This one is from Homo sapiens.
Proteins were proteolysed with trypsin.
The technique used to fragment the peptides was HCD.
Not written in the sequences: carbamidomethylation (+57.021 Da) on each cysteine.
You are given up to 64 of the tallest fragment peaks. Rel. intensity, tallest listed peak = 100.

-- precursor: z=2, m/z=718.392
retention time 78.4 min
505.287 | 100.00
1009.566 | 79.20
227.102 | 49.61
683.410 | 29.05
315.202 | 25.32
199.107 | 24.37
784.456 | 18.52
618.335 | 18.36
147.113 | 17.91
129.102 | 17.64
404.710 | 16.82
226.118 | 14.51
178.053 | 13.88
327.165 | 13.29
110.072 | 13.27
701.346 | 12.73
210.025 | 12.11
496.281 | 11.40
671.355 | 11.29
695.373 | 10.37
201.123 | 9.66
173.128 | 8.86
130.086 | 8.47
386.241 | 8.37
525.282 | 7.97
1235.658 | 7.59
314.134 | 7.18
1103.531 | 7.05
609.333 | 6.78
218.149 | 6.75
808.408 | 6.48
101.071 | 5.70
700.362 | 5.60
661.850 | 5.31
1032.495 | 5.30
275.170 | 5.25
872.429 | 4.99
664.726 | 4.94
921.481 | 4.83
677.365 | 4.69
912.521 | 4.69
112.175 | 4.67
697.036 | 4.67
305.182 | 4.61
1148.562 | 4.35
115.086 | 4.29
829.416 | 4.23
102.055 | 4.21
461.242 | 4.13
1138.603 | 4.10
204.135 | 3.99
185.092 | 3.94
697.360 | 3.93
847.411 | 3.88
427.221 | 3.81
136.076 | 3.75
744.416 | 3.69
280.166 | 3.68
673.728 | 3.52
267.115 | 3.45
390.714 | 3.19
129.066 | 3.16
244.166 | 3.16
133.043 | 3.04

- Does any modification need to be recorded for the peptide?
  No modifications to list.

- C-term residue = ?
  Lysine, i.e. K.

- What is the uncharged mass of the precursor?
  Computed: 1434.769 Da. Method: (m/z − 1.00728) × 2.

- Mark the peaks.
  imm. Q 101.07
imm. E 102.06
y1-H2O 129.10
y1-NH3 130.09
y1 147.11
a2 173.13
internal SP 185.09
internal TP 199.11
b2 201.12
y2 218.15
internal PQ 226.12
internal PE 227.10
b3-H2O 280.17
internal SPE 314.13
y3 315.20
internal PQT 327.17
y4 386.24
b4 427.22
y10-H2O(2+) 496.28
y10(2+) 505.29
y12-H2O(2+) 609.33
y12(2+) 618.34
y13(2+) 661.85
y7 683.41
y8 784.46
y9 912.52
y10 1009.57
y11 1138.60
y12 1235.66

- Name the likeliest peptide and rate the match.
  LSPEPQTPSLAPAK
Estimated confidence: high